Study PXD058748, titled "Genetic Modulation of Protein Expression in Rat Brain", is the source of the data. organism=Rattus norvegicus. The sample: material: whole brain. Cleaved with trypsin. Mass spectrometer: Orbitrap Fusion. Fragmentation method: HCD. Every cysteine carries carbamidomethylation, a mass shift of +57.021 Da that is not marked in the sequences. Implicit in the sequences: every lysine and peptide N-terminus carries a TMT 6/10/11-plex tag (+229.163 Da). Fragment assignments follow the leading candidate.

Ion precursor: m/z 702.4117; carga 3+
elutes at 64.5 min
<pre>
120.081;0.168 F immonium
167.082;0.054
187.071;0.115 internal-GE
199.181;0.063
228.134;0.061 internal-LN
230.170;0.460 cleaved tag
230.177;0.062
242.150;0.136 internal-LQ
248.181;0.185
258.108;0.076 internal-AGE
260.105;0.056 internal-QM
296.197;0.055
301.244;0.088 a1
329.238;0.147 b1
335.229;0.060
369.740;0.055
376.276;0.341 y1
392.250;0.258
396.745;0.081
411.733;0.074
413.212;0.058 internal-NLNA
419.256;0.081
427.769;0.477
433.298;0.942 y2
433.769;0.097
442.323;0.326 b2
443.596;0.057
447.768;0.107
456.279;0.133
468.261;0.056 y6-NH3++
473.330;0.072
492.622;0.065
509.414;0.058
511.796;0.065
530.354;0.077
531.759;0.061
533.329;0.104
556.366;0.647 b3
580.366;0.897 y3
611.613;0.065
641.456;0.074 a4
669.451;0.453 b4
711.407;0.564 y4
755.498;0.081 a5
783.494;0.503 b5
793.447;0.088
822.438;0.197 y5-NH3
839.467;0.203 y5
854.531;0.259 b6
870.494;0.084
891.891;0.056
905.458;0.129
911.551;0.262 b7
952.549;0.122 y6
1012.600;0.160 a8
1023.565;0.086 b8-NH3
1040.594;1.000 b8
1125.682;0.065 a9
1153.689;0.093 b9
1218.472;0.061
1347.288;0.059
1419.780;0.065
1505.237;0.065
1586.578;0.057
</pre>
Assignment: VLNLNAGEILQMFGK
How sure: firm, 99%
Competing matches: none in contention
Elemental formula: C90[13C]8H163N21[15N]2O25S
Calculated monoisotopic mass: 2104.2120 Da
Error: +0.6 ppm
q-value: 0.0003
From protein: Guanylate cyclase soluble subunit beta-1 (Gucy1b1, P20595)
Location: 58-72
Organism: Rattus norvegicus
Order taken from the database: none